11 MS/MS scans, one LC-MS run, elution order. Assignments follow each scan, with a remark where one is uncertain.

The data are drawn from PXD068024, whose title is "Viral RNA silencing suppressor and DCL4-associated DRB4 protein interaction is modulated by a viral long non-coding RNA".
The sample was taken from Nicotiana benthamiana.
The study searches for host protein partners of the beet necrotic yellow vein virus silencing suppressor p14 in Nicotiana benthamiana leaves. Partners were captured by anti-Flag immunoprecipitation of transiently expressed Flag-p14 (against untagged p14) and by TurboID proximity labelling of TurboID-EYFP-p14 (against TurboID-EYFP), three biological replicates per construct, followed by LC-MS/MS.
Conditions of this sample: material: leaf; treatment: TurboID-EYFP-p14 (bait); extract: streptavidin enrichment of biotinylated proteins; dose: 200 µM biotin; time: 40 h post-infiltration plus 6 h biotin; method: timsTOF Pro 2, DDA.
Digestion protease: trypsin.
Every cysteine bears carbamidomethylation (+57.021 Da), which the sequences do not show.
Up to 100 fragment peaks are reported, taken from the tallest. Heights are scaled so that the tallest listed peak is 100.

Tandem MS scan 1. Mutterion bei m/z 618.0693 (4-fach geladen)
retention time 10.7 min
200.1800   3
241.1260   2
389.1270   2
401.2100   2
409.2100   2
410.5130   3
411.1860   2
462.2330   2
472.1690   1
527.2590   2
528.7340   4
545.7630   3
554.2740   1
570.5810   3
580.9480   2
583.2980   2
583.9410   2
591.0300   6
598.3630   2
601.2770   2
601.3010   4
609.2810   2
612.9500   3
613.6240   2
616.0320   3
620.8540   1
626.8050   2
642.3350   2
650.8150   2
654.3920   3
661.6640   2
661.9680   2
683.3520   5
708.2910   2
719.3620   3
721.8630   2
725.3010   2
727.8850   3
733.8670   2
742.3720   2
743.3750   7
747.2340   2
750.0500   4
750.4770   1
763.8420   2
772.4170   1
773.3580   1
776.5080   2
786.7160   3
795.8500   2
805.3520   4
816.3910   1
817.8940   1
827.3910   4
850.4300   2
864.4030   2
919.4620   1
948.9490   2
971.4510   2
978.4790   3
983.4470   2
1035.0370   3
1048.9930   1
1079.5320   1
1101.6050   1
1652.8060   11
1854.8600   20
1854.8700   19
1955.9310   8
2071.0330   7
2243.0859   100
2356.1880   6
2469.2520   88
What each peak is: 654.39 [y6]; 409.21 [y11^3+]; 1955.93 [y17]; 978.48 [y17^2+]; 1035.04 [y18^2+]; 719.36 [y19^3+]; 2243.09 [y20]; 2356.19 [y21]; 2469.25 [precursor]
Peptide call: IISSIEQKEESRGNEDHVASIK (0.25)

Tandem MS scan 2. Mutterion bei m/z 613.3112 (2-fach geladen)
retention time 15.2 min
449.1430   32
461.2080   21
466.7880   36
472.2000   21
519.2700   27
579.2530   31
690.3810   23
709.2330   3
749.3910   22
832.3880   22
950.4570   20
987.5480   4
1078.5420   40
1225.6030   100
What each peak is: 519.27 [y4]; 749.39 [y6]; 1078.54 [y9]; 950.46 [b8]; 461.21 [internal TDLM]
Peptide call: FTDLMVKDEK (0.90)

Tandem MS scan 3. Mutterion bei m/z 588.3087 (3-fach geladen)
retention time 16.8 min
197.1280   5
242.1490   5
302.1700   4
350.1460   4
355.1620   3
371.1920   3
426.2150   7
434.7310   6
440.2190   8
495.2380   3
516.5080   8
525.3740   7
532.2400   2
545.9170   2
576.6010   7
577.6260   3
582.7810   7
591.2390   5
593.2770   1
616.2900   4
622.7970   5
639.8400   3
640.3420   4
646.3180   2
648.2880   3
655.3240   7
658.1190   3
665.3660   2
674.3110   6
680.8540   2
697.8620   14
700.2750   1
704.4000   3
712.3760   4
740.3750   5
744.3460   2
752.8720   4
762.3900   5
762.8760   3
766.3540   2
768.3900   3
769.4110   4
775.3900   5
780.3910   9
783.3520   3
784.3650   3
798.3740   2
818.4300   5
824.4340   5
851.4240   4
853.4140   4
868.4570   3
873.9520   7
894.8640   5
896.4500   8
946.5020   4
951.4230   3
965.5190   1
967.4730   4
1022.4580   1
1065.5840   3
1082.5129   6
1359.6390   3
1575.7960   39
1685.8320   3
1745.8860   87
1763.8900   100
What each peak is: 665.37 [y5]; 780.39 [y6]; 851.42 [y7]; 426.22 [y7^2+]; 639.84 [y11^2+]; 242.15 [b2]; 946.50 [y8-H2O]; 752.87 [y13-NH3^2+]; 965.52 [b9-H2O]; 622.80 [b11-NH3^2+]; 640.34 [y11^2+ isotope]
Peptide call: QLQDGRTLADYNIQK (0.65)

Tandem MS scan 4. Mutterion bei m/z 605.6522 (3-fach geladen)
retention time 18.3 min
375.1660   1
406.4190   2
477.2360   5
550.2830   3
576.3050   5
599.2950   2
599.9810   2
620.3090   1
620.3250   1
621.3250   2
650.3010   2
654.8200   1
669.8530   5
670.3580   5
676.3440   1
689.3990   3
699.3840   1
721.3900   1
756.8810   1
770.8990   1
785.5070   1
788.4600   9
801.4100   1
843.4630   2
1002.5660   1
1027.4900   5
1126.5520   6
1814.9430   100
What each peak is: 477.24 [y5]; 576.31 [y6]; 689.40 [y7]; 788.46 [y8]; 1002.57 [y10]; 375.17 [b3]; 676.34 [b6]; 1027.49 [b9]; 1126.55 [b10]; 620.33 [b11^2+]; 669.85 [b12^2+]; 599.98 [precursor-NH3^3+]; 1814.94 [precursor]; 670.36 [b12^2+ isotope]
Peptide call: MDKSTIHDVVLVGGSTR (0.90)

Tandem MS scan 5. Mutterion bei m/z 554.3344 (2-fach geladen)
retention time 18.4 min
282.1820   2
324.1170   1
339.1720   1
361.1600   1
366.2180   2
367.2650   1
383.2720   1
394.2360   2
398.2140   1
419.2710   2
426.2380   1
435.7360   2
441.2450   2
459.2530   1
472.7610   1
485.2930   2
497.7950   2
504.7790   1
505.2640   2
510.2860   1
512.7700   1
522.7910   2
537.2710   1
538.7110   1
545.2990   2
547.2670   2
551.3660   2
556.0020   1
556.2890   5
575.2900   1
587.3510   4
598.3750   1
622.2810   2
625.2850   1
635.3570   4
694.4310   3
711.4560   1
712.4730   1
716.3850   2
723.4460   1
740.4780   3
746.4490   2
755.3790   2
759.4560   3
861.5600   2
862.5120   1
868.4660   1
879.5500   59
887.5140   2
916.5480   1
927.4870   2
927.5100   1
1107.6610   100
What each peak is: 485.29 [y4]; 598.38 [y5]; 711.46 [y6]; 879.55 [y8]; 497.80 [y9^2+]; 510.29 [b5]; 694.43 [y6-NH3]; 862.51 [y8-NH3]; 1107.66 [precursor]; 282.18 [internal PAL]; 383.27 [internal LLR]; 551.37 [internal PALLR]
Peptide call: IDPALLRPGR (0.65); LDPALLRPGR (0.35)

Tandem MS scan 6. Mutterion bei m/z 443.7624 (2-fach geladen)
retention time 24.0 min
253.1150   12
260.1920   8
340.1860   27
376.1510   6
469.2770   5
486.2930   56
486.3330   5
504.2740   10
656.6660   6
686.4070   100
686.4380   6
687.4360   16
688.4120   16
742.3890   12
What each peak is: 260.19 [y2]; 486.29 [y4]; 686.41 [y6]; 340.19 [internal LPE]
Peptide call: TVSLPELK (0.70)

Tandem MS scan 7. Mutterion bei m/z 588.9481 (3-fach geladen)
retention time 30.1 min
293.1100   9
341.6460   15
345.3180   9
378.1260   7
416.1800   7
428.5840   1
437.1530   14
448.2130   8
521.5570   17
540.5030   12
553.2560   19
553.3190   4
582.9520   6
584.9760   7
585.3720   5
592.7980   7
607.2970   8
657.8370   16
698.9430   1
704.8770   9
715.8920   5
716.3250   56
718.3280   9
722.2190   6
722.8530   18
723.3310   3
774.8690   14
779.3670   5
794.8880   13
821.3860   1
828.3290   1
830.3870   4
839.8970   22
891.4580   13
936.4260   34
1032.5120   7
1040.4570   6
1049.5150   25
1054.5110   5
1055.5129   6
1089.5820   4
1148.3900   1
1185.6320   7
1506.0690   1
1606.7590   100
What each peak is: 553.26 [y5]; 716.33 [y6]; 657.84 [y11^2+]; 1606.76 [y13]; 936.43 [b8]; 1049.52 [b9]; 794.89 [y13-H2O^2+]; 830.39 [y14-H2O^2+]; 582.95 [precursor-H2O^3+]
Peptide call: SAYEKLDEIYGSFDK (0.90)

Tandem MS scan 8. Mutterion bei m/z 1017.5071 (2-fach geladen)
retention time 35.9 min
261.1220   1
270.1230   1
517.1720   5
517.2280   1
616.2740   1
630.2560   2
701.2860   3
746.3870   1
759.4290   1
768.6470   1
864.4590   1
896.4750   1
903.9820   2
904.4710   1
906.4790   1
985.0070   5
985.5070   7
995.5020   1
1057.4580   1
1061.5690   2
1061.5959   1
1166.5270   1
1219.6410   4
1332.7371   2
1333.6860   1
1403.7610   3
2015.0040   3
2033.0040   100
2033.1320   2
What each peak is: 1219.64 [y10]; 1332.74 [y11]; 1403.76 [y12]
Peptide call: SNGQMLAINEIFEKNPTK (0.60)

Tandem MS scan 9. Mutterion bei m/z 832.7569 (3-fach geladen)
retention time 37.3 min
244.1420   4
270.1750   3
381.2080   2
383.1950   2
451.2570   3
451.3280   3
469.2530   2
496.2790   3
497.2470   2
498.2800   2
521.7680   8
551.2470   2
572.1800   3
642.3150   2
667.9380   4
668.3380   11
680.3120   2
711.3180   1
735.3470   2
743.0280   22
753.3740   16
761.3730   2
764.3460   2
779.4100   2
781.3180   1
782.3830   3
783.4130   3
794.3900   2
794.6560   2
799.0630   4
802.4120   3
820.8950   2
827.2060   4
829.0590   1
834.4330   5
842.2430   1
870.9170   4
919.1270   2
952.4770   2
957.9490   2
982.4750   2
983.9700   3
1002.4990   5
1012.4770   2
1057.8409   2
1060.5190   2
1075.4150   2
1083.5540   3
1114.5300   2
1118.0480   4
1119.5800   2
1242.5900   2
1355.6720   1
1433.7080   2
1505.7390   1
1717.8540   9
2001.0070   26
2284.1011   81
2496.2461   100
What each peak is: 521.77 [y9^2+]; 1433.71 [y12]; 802.41 [y14^2+]; 1717.85 [y15]; 952.48 [y16^2+]; 2001.01 [y17]; 743.03 [y19^3+]; 2284.10 [y20]; 496.28 [b5]; 779.41 [b7]; 1118.05 [b20^2+]; 244.14 [y2-H2O]; 2496.25 [precursor]
Peptide call: VLGPEPWNVAYVEPSIRPDDSR (0.90)

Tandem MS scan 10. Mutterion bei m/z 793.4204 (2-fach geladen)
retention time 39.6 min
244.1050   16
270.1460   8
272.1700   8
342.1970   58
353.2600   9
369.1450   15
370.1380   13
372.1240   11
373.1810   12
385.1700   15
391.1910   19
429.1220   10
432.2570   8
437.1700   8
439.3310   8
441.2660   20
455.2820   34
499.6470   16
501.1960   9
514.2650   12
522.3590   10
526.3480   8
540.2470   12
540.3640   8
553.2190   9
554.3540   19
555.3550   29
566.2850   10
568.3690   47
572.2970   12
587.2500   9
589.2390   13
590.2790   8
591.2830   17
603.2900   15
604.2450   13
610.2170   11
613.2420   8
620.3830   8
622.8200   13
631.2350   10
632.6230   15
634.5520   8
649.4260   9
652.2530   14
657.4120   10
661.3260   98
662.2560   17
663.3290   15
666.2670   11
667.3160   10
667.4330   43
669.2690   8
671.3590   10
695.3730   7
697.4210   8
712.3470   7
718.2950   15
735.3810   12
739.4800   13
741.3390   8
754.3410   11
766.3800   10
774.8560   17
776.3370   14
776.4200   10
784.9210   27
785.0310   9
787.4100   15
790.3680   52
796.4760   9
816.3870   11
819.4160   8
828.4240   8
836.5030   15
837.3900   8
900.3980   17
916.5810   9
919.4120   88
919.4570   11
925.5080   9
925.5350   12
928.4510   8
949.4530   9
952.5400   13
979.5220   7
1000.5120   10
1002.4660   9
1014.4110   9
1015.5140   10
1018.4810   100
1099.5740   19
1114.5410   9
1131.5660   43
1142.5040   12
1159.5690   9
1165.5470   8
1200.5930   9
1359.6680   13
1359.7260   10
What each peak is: 391.19 [y3]; 590.28 [y5]; 661.33 [y6]; 790.37 [y7]; 919.41 [y8]; 1018.48 [y9]; 1131.57 [y10]; 566.29 [y10^2+]; 622.82 [y11^2+]; 1359.67 [y12]; 342.20 [b3]; 455.28 [b4]; 568.37 [b5]; 667.43 [b6]; 796.48 [b7]; 925.54 [b8]; 373.18 [y3-H2O]; 1114.54 [y10-NH3]; 649.43 [b6-H2O]; 784.92 [precursor-NH3^2+]; 441.27 [internal DLLV]
Peptide call: LLDLLVEEAAQSER (0.99)

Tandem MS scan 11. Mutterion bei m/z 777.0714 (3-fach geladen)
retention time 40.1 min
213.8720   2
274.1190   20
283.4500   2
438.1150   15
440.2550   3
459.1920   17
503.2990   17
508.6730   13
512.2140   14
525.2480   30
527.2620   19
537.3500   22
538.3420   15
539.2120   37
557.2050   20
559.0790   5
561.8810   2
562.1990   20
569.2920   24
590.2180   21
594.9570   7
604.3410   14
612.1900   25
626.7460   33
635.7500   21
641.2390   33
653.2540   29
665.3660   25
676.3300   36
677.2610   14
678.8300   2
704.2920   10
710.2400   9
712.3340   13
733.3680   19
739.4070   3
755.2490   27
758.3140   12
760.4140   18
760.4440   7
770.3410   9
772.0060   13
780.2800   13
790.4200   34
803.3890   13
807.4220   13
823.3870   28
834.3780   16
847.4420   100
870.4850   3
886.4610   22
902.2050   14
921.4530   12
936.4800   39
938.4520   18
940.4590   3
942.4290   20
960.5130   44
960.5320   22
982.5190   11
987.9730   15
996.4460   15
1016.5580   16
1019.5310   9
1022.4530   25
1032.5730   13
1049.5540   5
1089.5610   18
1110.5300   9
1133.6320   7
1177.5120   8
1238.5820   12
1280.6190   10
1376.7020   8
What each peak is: 676.33 [y6]; 823.39 [y7]; 936.48 [y8]; 1049.55 [y9]; 274.12 [b2]; 459.19 [b4]; 712.33 [b7]; 1280.62 [b13]; 1089.56 [y10-NH3]; 1019.53 [y20-H2O^2+]; 807.42 [b8-H2O]; 1376.70 [b14-NH3]
Peptide call: ICGQPVGILGNNGILFNESAQK (0.90)